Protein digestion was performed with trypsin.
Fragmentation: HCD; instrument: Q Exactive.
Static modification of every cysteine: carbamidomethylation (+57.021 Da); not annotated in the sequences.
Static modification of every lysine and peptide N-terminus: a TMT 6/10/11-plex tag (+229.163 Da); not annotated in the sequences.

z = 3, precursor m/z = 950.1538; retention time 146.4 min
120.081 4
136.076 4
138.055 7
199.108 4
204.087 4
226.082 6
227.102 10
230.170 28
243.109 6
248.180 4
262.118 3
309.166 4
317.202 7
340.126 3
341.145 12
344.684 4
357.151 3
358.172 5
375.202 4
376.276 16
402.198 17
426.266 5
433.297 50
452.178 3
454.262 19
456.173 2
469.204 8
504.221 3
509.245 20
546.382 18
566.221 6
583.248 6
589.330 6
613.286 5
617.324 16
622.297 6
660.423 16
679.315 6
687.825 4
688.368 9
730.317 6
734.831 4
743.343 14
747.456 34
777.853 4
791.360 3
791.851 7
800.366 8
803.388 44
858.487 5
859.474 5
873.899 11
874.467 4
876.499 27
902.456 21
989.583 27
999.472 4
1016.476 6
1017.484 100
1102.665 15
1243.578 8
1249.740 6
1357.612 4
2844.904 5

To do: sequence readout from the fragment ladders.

The precursor is at m/z 950.1538, its charge is 3+, and its neutral mass is 2847.440 Da.

y ladder, starting at 19.018 for water plus a proton, read from the C-terminus:
y1 376.276: +357.258 = K(+229.16)
y2 433.297: +57.021 = G
y3 546.382: +113.085 = L/I
y4 660.423: +114.041 = N
y5 747.456: +87.033 = S
y6 876.499: +129.043 = E
y7 989.583: +113.084 = L/I
y8 1102.665: +113.082 = L/I
y9 1249.740: +147.075 = F
Last y ion to MH+: 1598.71 = a stretch that the mass alone does not identify

Reading from the N-terminal end, the b series starts at a proton (1.007):
b1 317.202: +316.195 = S with the terminal +229.16
b2 454.262: +137.060 = H
b3 617.324: +163.062 = Y
b4 688.368: +71.044 = A
b5 803.388: +115.020 = D
b6 902.456: +99.068 = V
b7 1017.484: +115.028 = D
b9 1243.578: +226.094 = a gap, perhaps E + P
b10 1357.612: +114.034 = N

Joining the ladders at b 1357.612 and y 1249.740: 242.10 = a gap, perhaps N + Q

Together the steps give SHYADVD<226.094>N<242.10>FLLESNLGK, with each open stretch written as its mass. Read L as L or I.

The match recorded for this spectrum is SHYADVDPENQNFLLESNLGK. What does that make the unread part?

- PE: calculated 226.095, observed 226.094
- QN: calculated 242.102, observed 242.10
Its calculated mass is 2847.444 Da, and the precursor gives 2847.440.

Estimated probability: 0.99
Peak annotations: 1017.484 [b7], 433.297 [y2], 803.388 [b5], 747.456 [y5], 230.170 [cleaved tag], 989.583 [y7], 876.499 [y6], 902.456 [b6], 509.245 [b7^2], 454.262 [b2], 546.382 [y3], 402.198 [b5^2], 617.324 [b3], 376.276 [y1], 660.423 [y4], 1102.665 [y8], 743.343 [b11^2], 341.145 [int. PEN], 873.899 [b13^2], 227.102 [int. PE], 688.368 [b4], 1243.578 [b9], 469.204 [int. PENQ], 800.366 [b12^2], 791.851 [b12-NH3^2], 317.202 [b1], 583.248 [int. PENQN], 589.330 [a3], 679.315 [b10^2], 243.109 [int. NQ], 730.317 [int. PENQNF], 622.297 [b9^2], 1249.740 [y9], 858.487 [y6-H2O], 426.266 [a2], 613.286 [b9-H2O^2], 859.474 [y6-NH3], 999.472 [b7-H2O], 309.166 [b3^2], 375.202 [int. NFL], 199.108 [int. PE-CO], 734.831 [b11-NH3^2], 344.684 [b4^2], 1357.612 [b10], 120.081 [F immonium], 874.467 [a6], 136.076 [Y immonium], 791.360 [b12-H2O^2], 357.151 [int. NQN], 262.118 [int. NF], 504.221 [int. NQNF], 456.173 [int. DPEN]